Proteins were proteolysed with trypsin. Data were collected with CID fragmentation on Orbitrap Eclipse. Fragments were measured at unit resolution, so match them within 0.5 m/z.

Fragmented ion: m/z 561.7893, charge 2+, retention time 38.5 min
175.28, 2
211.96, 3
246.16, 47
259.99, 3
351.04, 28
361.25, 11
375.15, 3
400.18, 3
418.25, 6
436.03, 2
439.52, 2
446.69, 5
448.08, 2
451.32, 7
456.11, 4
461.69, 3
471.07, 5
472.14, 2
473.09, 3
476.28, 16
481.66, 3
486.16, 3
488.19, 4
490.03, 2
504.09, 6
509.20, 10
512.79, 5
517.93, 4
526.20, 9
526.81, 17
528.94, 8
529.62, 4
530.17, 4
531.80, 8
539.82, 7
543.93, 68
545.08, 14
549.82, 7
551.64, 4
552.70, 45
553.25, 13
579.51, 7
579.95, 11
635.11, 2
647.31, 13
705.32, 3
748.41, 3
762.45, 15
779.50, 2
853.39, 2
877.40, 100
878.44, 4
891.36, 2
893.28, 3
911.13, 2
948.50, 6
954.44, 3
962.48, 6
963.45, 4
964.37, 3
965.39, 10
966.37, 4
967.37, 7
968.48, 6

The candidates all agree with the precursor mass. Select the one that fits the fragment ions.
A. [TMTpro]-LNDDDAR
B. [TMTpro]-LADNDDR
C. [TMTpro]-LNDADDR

Option A. Tally of matched b and y ions: 10 for A, 5 for B and 6 for C.

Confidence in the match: very likely, 95%
Labelled peaks:
mz,ion
175.28,y1
246.16,y2
361.25,y3
476.28,y4
705.32,y6
418.25,b1
647.31,b3
762.45,b4
877.40,b5
948.50,b6
552.70,precursor-H2O++
878.44,b5 isotope